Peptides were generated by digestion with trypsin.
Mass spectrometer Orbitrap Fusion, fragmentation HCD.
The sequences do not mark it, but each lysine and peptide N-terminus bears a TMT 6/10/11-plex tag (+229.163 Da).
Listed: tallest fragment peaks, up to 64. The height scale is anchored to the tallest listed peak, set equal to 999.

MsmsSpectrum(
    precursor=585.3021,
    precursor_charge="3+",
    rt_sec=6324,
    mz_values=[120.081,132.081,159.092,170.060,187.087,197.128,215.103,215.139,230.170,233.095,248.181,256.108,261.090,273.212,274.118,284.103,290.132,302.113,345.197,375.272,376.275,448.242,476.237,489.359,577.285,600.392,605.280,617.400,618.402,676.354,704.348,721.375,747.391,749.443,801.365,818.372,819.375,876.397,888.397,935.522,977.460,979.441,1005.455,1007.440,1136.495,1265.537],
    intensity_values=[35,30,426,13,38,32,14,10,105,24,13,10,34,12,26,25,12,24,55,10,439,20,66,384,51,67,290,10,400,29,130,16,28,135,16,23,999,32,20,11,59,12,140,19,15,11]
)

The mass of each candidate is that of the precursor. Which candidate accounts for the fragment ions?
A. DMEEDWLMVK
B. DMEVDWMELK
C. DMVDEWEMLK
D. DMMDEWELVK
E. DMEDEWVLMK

B = DMEVDWMELK.

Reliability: 99%
Interpreted peaks:
m/z 159.092: imm(W)
m/z 215.103: internal VD
m/z 230.170: intact tag
m/z 233.095: internal ME-CO
m/z 261.090: internal ME
m/z 274.118: internal DW-CO
m/z 302.113: internal DW
m/z 345.197: b1
m/z 376.275: y1
m/z 448.242: a2
m/z 476.237: b2
m/z 489.359: y2
m/z 577.285: a3
m/z 600.392: y3-H2O
m/z 605.280: b3
m/z 618.402: y3
m/z 676.354: a4
m/z 704.348: b4
m/z 749.443: y4
m/z 801.365: b5-H2O
m/z 819.375: b5
m/z 935.522: y5
m/z 977.460: a6
m/z 1005.455: b6
m/z 1136.495: b7
m/z 1265.537: b8